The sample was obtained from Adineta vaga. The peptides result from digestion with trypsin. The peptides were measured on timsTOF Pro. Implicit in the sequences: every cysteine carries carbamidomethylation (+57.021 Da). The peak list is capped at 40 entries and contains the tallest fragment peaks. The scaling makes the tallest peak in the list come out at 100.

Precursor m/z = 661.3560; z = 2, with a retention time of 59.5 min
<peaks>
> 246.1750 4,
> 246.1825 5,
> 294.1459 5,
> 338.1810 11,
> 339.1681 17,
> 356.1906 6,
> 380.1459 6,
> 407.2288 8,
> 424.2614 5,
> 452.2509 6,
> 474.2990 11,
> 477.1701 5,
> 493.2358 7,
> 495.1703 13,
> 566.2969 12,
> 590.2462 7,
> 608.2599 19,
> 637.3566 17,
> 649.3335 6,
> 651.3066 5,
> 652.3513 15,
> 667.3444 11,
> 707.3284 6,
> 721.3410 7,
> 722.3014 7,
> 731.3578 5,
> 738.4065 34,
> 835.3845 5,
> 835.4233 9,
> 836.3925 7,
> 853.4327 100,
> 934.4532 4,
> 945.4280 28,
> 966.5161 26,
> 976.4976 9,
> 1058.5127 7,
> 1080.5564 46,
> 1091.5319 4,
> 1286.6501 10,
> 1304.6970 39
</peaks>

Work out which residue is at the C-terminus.
Lysine, K.

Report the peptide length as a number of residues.
Peptide length = 11 residues.

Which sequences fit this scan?
- QLNIDTYDLVK | 0.99

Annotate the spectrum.
246.1825 y2
338.1810 b3-H2O
339.1681 b3-NH3
356.1906 b3
380.1459 int. DTY
452.2509 b4-NH3
474.2990 y4
495.1703 int. DTYD
566.2969 b5-H2O
637.3566 y5
652.3513 precursor-H2O++
667.3444 b6-H2O
738.4065 y6
835.4233 y7-H2O
836.3925 y7-NH3
853.4327 y7
945.4280 b8-H2O
966.5161 y8
1058.5127 b9-H2O
1080.5564 y9